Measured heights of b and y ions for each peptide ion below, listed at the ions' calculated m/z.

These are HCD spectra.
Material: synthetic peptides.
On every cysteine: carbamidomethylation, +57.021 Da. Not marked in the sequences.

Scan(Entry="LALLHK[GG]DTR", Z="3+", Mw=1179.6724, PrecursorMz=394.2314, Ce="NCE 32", peaks={
    175.119: (9, "y1"),
    185.128: (23, "b2"),
    276.167: (100, "y2"),
    298.213: (2, "b3"),
    385.699: (48, "y5 2+"),
    391.194: (12, "y3"),
    442.241: (17, "y6 2+"),
    498.783: (7, "y7 2+"),
    534.301: (10, "y8 2+"),
    633.331: (32, "y4"),
    770.390: (29, "y5"),
    883.474: (11, "y6")
})

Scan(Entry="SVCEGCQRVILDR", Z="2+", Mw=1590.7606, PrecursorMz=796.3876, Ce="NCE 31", peaks={
    175.119: (100, "y1"),
    187.108: (6, "b2"),
    290.146: (7, "y2"),
    347.138: (6, "b3"),
    403.230: (12, "y3"),
    489.200: (3, "b8 2+"),
    516.314: (8, "y4"),
    538.734: (3, "b9 2+"),
    558.801: (64, "y9 2+"),
    615.382: (9, "y5"),
    703.337: (3, "y11 2+"),
    977.393: (4, "b8"),
    1076.461: (5, "b9"),
    1189.545: (8, "b10"),
    1302.629: (5, "b11"),
    1417.656: (78, "b12")
})

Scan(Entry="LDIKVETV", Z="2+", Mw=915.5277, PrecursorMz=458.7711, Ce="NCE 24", peaks={
    118.086: (39, "y1"),
    219.134: (34, "y2"),
    229.118: (72, "b2"),
    342.202: (5, "b3"),
    344.716: (4, "y6 2+"),
    348.177: (2, "y3"),
    400.232: (13, "b7 2+"),
    447.245: (3, "y4"),
    470.297: (8, "b4"),
    569.366: (7, "b5"),
    575.340: (35, "y5"),
    688.424: (100, "y6"),
    698.408: (32, "b6"),
    799.456: (47, "b7"),
    803.451: (66, "y7")
})

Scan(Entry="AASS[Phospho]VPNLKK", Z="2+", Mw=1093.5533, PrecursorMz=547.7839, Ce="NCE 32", peaks={
    143.081: (36, "b2"),
    147.113: (12, "y1"),
    230.114: (5, "b3"),
    275.208: (9, "y2"),
    300.197: (4, "y5 2+"),
    388.292: (4, "y3"),
    476.747: (1, "y8 2+"),
    502.335: (3, "y4"),
    512.265: (4, "y9 2+"),
    599.388: (100, "y5"),
    698.456: (11, "y6"),
    865.454: (3, "y7"),
    952.486: (4, "y8")
})

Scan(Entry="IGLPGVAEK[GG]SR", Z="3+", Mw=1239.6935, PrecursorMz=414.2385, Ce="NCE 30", peaks={
    171.113: (12, "b2"),
    175.119: (6, "y1"),
    262.151: (9, "y2"),
    284.197: (3, "b3"),
    317.169: (1, "y4 2+"),
    352.688: (6, "y5 2+"),
    402.222: (2, "y6 2+"),
    430.733: (2, "y7 2+"),
    438.271: (12, "b5"),
    479.259: (100, "y8 2+"),
    504.289: (26, "y3"),
    535.801: (3, "y9 2+"),
    537.340: (5, "b6"),
    608.377: (1, "b7"),
    633.331: (33, "y4"),
    704.369: (59, "y5"),
    803.437: (13, "y6"),
    860.458: (29, "y7"),
    957.511: (9, "y8")
})

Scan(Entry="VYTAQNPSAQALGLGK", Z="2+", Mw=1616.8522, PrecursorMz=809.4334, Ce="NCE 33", peaks={
    147.113: (2, "y1"),
    204.134: (19, "y2"),
    263.139: (28, "b2"),
    317.218: (6, "y3"),
    364.187: (18, "b3"),
    374.240: (27, "y4"),
    435.224: (4, "b4"),
    471.274: (7, "y10 2+"),
    487.324: (14, "y5"),
    558.361: (15, "y6"),
    563.282: (6, "b5"),
    592.325: (2, "y12 2+"),
    677.325: (6, "b6"),
    686.420: (8, "y7"),
    757.457: (8, "y8"),
    844.489: (8, "y9"),
    941.541: (100, "y10"),
    1055.584: (38, "y11"),
    1183.643: (11, "y12"),
    1254.680: (10, "y13"),
    1355.728: (9, "y14")
})

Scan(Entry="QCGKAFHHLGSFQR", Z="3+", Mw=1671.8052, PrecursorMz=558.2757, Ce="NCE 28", peaks={
    175.119: (12, "y1"),
    289.096: (12, "b2"),
    422.725: (80, "y7 2+"),
    483.722: (8, "b8 2+"),
    491.254: (16, "y8 2+"),
    537.278: (8, "y4"),
    540.264: (12, "b9 2+"),
    564.789: (8, "y9 2+"),
    594.299: (100, "y5"),
    600.307: (20, "y10 2+"),
    664.355: (8, "y11 2+"),
    692.865: (48, "y12 2+"),
    707.383: (76, "y6"),
    772.881: (16, "y13 2+"),
    829.377: (4, "b7"),
    844.442: (32, "y7")
})

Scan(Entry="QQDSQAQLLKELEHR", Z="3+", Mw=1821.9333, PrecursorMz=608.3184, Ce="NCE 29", peaks={
    175.119: (26, "y1"),
    312.178: (38, "y2"),
    406.225: (19, "y6 2+"),
    441.220: (6, "y3"),
    462.767: (10, "y7 2+"),
    519.309: (23, "y8 2+"),
    554.305: (17, "y4"),
    583.338: (9, "y9 2+"),
    618.857: (71, "y10 2+"),
    682.886: (38, "y11 2+"),
    683.347: (39, "y5"),
    726.402: (62, "y12 2+"),
    783.915: (100, "y13 2+"),
    811.442: (31, "y6"),
    847.945: (10, "y14 2+"),
    924.526: (9, "y7")
})

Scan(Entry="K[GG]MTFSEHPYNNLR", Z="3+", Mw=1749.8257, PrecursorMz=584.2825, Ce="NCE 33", peaks={
    175.119: (6, "y1"),
    374.186: (4, "b2"),
    388.706: (27, "y6 2+"),
    402.246: (1, "y3"),
    457.236: (14, "y7 2+"),
    475.233: (3, "b3"),
    488.221: (2, "b7 2+"),
    516.289: (11, "y4"),
    521.757: (1, "y8 2+"),
    565.273: (30, "y9 2+"),
    622.302: (1, "b4"),
    638.807: (17, "y10 2+"),
    675.301: (1, "b10 2+"),
    679.352: (15, "y5"),
    689.331: (58, "y11 2+"),
    709.334: (1, "b5"),
    754.851: (31, "y12 2+"),
    776.405: (100, "y6"),
    838.376: (5, "b6"),
    913.464: (10, "y7"),
    975.435: (3, "b7"),
    1042.506: (4, "y8"),
    1129.538: (7, "y9"),
    1276.607: (2, "y10")
})